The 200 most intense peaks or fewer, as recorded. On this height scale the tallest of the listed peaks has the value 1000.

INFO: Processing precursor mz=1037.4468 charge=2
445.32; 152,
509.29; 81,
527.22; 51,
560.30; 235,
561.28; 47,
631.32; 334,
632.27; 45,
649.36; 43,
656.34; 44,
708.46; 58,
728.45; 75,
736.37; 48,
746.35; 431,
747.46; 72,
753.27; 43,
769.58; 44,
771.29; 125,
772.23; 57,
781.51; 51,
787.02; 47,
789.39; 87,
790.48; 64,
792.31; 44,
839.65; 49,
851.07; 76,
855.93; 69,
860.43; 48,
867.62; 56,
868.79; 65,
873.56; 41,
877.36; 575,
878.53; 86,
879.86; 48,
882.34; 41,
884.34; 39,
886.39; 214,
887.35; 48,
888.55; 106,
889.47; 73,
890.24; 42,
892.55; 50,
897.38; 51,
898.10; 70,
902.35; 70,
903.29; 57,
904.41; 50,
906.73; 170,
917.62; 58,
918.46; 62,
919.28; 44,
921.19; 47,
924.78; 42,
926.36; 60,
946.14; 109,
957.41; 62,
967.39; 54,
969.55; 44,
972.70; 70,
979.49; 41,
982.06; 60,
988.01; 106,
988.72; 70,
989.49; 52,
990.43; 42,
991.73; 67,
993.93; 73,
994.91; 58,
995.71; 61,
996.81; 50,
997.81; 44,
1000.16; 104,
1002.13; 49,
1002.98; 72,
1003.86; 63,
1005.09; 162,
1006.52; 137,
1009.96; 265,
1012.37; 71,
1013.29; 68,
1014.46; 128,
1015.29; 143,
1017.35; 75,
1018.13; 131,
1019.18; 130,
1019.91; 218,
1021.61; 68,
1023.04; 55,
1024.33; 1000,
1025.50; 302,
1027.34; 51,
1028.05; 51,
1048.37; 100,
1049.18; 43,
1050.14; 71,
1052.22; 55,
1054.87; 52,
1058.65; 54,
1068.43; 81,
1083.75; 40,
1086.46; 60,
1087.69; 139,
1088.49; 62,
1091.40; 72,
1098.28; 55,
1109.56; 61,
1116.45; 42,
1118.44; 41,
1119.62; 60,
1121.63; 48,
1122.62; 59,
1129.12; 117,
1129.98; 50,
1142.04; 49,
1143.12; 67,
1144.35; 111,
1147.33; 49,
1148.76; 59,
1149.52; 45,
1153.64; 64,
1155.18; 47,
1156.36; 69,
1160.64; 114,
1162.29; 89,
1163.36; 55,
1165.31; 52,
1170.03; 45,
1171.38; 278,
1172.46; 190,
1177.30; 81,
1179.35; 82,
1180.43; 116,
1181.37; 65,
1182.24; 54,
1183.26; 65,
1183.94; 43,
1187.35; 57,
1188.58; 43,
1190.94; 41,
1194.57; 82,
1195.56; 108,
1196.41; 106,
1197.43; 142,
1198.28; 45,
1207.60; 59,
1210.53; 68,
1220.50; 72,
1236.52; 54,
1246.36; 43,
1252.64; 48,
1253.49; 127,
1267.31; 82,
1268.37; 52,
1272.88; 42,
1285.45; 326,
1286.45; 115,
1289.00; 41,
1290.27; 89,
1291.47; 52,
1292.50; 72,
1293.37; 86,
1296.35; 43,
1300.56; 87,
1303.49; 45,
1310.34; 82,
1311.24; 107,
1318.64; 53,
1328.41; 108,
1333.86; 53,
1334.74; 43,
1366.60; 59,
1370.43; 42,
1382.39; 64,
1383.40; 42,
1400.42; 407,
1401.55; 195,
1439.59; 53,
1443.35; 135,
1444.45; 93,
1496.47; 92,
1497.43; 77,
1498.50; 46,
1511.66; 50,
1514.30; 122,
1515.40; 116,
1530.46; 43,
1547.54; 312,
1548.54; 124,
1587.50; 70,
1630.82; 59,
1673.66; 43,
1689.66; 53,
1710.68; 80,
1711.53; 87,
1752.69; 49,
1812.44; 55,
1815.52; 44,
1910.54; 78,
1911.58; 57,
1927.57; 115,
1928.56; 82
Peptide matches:
- MMTYFDNFFMDAN(deam)NAIK, probability 80%
- MMTYFDNFFMDANN(deam)AIK, probability 15%
The peaks do not settle the modification site.
Ion assignments, assuming the first: 445.32 -> y4 | 560.30 -> y5 | 631.32 -> y6 | 746.35 -> y7 | 877.36 -> y8 | 1024.33 -> y9 | 1171.38 -> y10 | 1285.45 -> y11 | 1400.42 -> y12 | 1547.54 -> y13 | 1710.68 -> y14 | 527.22 -> b4 | 789.39 -> b6 | 1197.43 -> b9 | 1328.41 -> b10 | 1443.35 -> b11 | 1514.30 -> b12 | 1927.57 -> b16 | 509.29 -> b4-H2O | 771.29 -> b6-H2O | 886.39 -> b7-NH3 | 1179.35 -> b9-H2O | 1180.43 -> b9-NH3 | 1310.34 -> b10-H2O | 1496.47 -> b12-H2O | 561.28 -> y5+i | 632.27 -> y6+i | 747.46 -> y7+i | 772.23 -> b6-H2O+i | 878.53 -> y8+i | 887.35 -> b7-NH3+i | 1025.50 -> y9+i | 1172.46 -> y10+i | 1181.37 -> b9-NH3+i | 1198.28 -> b9+i | 1286.45 -> y11+i | 1401.55 -> y12+i | 1444.45 -> b11+i | 1515.40 -> b12+i | 1548.54 -> y13+i | 1711.53 -> y14+i | 1928.56 -> b16+i

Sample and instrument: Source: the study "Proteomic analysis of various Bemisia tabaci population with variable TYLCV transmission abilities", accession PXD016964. The material is from Bemisia tabaci. Sample conditions: material: whole adult insects; medium: cotton seedlings. Protease for the digest: trypsin. The data come from LTQ Orbitrap Velos. Fragment masses are of low resolution, good to about 0.5 m/z.